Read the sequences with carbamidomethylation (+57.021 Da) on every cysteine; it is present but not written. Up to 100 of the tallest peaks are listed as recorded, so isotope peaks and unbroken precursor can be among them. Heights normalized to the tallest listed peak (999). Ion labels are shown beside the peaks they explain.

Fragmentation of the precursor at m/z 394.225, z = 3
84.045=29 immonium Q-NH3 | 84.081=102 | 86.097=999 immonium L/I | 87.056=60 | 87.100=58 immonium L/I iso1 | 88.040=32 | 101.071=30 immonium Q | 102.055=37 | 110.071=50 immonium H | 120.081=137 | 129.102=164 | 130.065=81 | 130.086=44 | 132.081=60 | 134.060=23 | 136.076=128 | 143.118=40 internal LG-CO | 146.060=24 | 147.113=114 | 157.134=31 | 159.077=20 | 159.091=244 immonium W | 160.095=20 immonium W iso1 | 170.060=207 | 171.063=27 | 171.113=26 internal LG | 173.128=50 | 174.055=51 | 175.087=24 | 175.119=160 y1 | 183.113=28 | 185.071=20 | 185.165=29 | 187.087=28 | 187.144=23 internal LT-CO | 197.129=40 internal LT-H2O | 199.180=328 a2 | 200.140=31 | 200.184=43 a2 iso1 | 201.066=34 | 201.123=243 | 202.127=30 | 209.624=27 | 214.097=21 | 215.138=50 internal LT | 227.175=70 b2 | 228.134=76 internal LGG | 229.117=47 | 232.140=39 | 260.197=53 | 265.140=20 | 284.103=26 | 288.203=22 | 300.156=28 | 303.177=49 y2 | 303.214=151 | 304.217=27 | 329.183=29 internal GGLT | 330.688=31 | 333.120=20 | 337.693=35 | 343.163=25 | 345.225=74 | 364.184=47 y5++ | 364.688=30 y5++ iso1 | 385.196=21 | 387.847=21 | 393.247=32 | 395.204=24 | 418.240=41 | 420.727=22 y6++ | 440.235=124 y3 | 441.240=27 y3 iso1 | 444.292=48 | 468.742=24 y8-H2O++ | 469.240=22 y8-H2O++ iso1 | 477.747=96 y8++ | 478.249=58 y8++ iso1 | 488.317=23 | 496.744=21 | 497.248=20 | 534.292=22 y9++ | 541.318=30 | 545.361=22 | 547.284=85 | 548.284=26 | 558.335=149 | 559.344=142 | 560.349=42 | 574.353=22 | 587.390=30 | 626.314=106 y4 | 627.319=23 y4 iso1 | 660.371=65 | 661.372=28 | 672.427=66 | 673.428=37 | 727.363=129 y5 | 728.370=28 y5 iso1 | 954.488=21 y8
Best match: LLGGLTWHQR
Est. probability: 99%
Explained intensity: 47%
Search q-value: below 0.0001
Species: Nasonia vitripennis
Measured neutral mass: 1179.653 Da

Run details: Derived from Nasonia vitripennis. The digesting enzyme was trypsin. The instrument was Q Exactive HF.